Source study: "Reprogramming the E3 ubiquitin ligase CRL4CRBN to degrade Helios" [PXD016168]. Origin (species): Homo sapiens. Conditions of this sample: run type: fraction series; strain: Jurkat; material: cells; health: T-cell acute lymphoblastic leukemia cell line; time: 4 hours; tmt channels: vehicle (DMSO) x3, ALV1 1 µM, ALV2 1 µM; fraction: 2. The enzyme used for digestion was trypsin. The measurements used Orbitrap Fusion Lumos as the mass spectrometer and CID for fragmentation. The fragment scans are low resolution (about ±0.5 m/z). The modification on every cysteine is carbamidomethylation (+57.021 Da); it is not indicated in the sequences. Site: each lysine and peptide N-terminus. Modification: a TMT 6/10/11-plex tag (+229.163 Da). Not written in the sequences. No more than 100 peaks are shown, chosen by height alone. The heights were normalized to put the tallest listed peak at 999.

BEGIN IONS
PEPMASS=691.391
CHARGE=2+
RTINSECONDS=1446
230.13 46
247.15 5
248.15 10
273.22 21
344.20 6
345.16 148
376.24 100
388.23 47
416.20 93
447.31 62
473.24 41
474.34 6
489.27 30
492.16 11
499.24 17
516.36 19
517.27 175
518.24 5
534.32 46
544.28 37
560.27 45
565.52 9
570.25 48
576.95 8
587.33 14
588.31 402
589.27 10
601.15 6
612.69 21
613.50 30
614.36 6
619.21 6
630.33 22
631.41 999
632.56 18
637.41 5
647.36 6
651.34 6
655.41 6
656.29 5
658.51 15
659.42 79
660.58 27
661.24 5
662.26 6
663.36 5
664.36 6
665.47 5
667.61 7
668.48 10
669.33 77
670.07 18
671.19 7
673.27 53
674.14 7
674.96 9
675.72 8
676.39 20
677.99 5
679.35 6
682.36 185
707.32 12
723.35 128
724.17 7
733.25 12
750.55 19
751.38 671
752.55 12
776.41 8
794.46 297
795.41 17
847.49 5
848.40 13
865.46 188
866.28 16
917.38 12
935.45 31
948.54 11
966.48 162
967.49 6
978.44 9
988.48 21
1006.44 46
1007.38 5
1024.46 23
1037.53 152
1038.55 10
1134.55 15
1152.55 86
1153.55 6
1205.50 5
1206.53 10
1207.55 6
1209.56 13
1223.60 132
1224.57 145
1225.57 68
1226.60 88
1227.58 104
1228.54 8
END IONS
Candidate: DATAYPSAK (confident, 99%)
Mods: only the fixed ones; Theoretical neutral mass: 1380.7655 Da; Matched intensity: 73%; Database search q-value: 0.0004; From protein: Transcription factor E2-alpha (TCF3, P15923); Residues: 196-204; Protein's organism: Homo sapiens; Residues whose order the peaks leave open: none
Assigned peaks: y4 (631.41) | b5 (751.38) | b4 (588.31) | y5 (794.46) | y6 (865.46) | p-H2O++ (682.36) | b3 (517.27) | y7 (966.48) | y8 (1037.53) | b1 (345.16) | a5 (723.35) | y1 (376.24) | b2 (416.20) | y2 (447.31) | b4-H2O (570.25) | a2 (388.23) | y3 (534.32) | b8 (1006.44) | a4 (560.27) | b7 (935.45) | a3 (489.27) | y4-H2O (613.50) | b8-H2O (988.48) | y4 M+1 (632.56) | y5 M+1 (795.41) | y6 M+1 (866.28) | b5 M+1 (752.55) | y8 M+1 (1038.55) | b4 M+1 (589.27) | y7 M+1 (967.49) | b8 M+1 (1007.38) | b3 M+1 (518.24)